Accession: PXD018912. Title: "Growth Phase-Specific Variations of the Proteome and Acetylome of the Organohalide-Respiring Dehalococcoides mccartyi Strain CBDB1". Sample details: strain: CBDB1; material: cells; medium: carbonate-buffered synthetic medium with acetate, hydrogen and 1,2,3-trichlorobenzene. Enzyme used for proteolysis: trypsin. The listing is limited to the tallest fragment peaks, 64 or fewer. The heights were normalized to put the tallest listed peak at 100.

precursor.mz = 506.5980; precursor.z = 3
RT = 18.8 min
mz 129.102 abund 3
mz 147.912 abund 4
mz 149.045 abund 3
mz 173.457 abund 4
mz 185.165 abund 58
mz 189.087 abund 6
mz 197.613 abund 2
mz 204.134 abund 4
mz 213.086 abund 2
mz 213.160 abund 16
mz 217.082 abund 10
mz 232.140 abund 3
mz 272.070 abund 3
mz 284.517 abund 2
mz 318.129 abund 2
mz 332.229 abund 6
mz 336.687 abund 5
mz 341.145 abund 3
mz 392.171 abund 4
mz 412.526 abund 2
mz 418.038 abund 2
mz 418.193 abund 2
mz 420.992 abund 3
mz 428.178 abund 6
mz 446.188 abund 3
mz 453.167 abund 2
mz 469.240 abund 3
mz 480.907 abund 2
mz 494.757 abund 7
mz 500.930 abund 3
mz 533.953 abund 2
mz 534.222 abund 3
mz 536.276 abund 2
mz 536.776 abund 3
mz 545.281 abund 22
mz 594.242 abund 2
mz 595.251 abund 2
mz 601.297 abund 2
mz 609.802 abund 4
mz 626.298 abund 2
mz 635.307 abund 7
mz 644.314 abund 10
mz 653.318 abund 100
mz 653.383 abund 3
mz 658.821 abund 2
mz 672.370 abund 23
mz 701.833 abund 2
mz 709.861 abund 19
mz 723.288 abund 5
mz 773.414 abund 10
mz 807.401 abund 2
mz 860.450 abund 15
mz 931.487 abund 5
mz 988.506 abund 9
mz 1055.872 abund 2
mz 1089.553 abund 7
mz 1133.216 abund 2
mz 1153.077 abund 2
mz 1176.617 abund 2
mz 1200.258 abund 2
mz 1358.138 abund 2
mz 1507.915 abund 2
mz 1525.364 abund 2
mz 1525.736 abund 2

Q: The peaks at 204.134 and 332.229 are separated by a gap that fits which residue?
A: A residue mass of 128.095, that of lysine (K), matches the observed gap of 128.095.

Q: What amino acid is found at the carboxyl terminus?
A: Lysine, symbol K.

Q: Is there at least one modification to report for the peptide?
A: None.

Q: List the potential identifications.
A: VISETGASTPQDKGK
Chance of being right: 0.99
Lower-ranked matches: none

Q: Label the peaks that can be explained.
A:
y(2)+ 204.134
y(3)+ 332.229
y(6)+ 672.370
y(6)++ 336.687
y(7)+ 773.414
y(8)+ 860.450
y(9)+ 931.487
y(10)+ 988.506
y(10)++ 494.757
y(11)+ 1089.553
y(11)++ 545.281
y(12)++ 609.802
y(13)++ 653.318
y(14)++ 709.861
b(2)+ 213.160
y(1)-H2O+ 129.102
y(11)-H2O++ 536.276
y(13)-H2O++ 644.314
a(2)+ 185.165
int(ST) 189.087
int(SE) 217.082
int(SET) 318.129
int(PQD) 341.145
int(PQDK) 469.240

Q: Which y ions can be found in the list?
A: y2, y3, y6, y7, y8, y9, y10, y11, y12, y13 and y14.

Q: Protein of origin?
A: GatB domain containing protein (cbdbA292, A0A916KLU0), residues 107 to 121.

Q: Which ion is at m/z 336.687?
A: The annotation at m/z 336.687 is y(6)++, which stands for the last 6 residues (PQDKGK), charge 2+.

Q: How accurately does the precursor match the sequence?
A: -0.7 ppm, based on a calculated m/z of 506.5984.